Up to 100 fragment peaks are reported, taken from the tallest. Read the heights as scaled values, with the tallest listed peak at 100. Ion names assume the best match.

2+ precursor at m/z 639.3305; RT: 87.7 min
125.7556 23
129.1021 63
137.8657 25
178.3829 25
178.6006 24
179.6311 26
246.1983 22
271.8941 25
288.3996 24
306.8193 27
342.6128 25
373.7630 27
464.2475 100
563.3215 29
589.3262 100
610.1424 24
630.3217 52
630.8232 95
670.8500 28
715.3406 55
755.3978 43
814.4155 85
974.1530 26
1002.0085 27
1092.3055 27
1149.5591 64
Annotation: 464.25 is y(4) | 563.32 is y(5) +V | 1149.56 is y(9) | 715.34 is b(5) | 814.42 is b(6) +V | 129.10 is y(1)-18 | 630.32 is precursor-18^2+ | 630.82 is precursor-17^2+
Candidate: KGK(+100.02)WDVPGYK (0.90)
Modified residues: succinylation on K3; Elemental formula: C60H88N14O17; Monoisotopic mass: 1276.6452 Da; Precursor mass error: +1.0 ppm; Share of listed intensity explained: 50%; Cleavages seen: 3 of 9; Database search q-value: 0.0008; Protein: ATP synthase subunit d, mitochondrial (ATP7, P30902); Protein's organism: Saccharomyces cerevisiae

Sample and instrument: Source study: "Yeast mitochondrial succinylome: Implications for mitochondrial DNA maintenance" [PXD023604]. The sample was taken from Saccharomyces cerevisiae. The sample: material: mitochondria (mitoplasts); genotype: wild type; extract: anti-succinyllysine enrichment. Peptides were produced with trypsin as the protease. Peptides were fragmented with HCD and the spectra were recorded on LTQ Orbitrap Elite.